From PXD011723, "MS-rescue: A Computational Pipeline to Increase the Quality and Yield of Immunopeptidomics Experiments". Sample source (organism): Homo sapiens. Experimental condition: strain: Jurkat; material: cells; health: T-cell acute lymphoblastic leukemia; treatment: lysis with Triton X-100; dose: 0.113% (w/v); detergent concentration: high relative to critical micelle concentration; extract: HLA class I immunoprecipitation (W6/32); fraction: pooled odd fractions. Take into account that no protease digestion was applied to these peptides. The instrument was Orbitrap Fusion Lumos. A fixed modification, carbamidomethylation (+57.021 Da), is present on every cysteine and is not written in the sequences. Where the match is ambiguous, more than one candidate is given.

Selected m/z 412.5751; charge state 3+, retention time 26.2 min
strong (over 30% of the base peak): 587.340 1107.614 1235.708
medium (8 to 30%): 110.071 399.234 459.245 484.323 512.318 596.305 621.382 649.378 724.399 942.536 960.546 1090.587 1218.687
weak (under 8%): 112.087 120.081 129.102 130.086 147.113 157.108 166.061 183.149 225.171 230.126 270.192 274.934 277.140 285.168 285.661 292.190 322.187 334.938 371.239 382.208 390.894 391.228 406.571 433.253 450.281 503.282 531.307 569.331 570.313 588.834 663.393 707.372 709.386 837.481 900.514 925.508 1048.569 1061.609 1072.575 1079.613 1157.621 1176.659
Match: RLEIHHRFK [confident]
Theoretical neutral mass: 1234.7047 Da | Error: -1.0 ppm | Share of listed intensity explained: 66% | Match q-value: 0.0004 | Protein: DNA replication licensing factor MCM2 (MCM2, P49736) | Location: 192-200 | Residues whose order the peaks leave open: none
Assigned peaks:
immonium H	110.071
immonium R-NH3	112.087
immonium F	120.081
y1-H2O	129.102
y1-NH3	130.086
y1	147.113
b2	270.192
y4-NH3^2+	285.661
a3	371.239
b3-NH3	382.208
b3	399.234
precursor-H2O^3+	406.571
y3-NH3	433.253
y3	450.281
a4	484.323
b4	512.318
y8-H2O^2+	531.307
y4-H2O	569.331
y4-NH3	570.313
y4	587.340
a5	621.382
b5	649.378
y5-NH3	707.372
y5	724.399
y6	837.481
b7-NH3	925.508
b7	942.536
b8-NH3	1072.575
y8	1079.613
precursor	1235.708